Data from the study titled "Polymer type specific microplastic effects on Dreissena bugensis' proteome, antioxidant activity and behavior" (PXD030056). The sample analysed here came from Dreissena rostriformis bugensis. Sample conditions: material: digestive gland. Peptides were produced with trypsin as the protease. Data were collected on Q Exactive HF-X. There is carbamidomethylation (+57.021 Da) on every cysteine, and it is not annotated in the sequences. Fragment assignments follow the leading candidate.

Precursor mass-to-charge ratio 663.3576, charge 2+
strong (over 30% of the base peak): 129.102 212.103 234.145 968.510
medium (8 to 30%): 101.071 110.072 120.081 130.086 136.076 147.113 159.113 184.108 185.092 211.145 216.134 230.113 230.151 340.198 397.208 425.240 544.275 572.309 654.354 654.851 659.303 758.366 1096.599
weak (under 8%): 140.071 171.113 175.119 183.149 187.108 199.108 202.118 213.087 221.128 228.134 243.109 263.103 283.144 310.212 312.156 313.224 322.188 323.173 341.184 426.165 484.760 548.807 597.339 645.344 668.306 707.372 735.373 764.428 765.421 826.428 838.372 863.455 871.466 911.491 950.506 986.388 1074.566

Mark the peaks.
147.113 is y1, 234.145 is y2, 397.208 is y3, 544.275 is y4, 659.303 is y5, 758.366 is y6, 871.466 is y7, 968.510 is y8, 484.760 is y8²⁺, 1096.599 is y9, 548.807 is y9²⁺, 230.113 is b2, 129.102 is y1-H2O, 130.086 is y1-NH3, 216.134 is y2-H2O, 950.506 is y8-H2O, 212.103 is b2-H2O, 213.087 is b2-NH3, 340.198 is b3-H2O, 341.184 is b3-NH3, 764.428 is b7-H2O, 765.421 is b7-NH3, 911.491 is b8-H2O, 1074.566 is b9-H2O, 101.071 is a1, 202.118 is a2, 654.354 is precursor-H2O²⁺, 654.851 is precursor-NH3²⁺, 183.149 is int PL-CO, 211.145 is int PL, 230.151 is int TK, 263.103 is int DF, 310.212 is int PLV, 425.240 is int PLVD, 426.165 is int DFY, 572.309 is int PLVDF, 735.373 is int PLVDFY, 120.081 is imm(F), 136.076 is imm(Y)

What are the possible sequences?
QTKPLVDFYSK
Confidence: very high, 99%

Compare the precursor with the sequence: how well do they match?
With a calculated m/z of 663.3586, the error comes to -1.5 ppm.

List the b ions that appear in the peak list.
b2.

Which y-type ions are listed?
y1, y2, y3, y4, y5, y6, y7, y8 and y9.

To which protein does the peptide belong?
Adenylate kinase (DPMN_022673, A0A9D4SAZ2, Dreissena polymorpha), residues 189 to 199.